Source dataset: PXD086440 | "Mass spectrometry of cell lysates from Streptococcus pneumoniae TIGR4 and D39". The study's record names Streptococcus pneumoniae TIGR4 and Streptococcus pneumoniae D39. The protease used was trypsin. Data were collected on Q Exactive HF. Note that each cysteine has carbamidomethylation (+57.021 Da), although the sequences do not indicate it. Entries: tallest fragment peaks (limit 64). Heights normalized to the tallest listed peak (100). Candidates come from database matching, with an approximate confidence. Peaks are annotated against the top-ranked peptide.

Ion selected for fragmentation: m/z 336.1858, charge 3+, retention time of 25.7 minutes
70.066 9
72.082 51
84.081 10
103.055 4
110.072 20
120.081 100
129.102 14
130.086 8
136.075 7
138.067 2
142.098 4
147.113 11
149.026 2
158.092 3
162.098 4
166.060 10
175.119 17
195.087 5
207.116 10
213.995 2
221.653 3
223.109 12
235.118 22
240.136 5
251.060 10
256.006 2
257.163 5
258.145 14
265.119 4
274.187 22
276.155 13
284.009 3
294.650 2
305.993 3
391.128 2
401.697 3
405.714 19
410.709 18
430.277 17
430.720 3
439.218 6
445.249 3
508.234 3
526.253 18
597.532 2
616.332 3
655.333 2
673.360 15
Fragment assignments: y1 (175.119), y2 (274.187), y4 (430.277), y7 (673.360), y8++ (405.714), y1-NH3 (158.092), y2-NH3 (257.163), P immonium (70.066), V immonium (72.082), H immonium (110.072)
Top hit: VPHGADGVVR, 0.99
Mods: none
Formula: C43H71N15O13
Precursor error: -0.0 ppm
Backbone bonds with an ion: 5 of 9
Protein: DNA-directed RNA polymerase subunit beta (rpoB, Q04IK6)
Location: 875-884
Protein's organism: Streptococcus pneumoniae
Precursor neutral mass: 1005.536 Da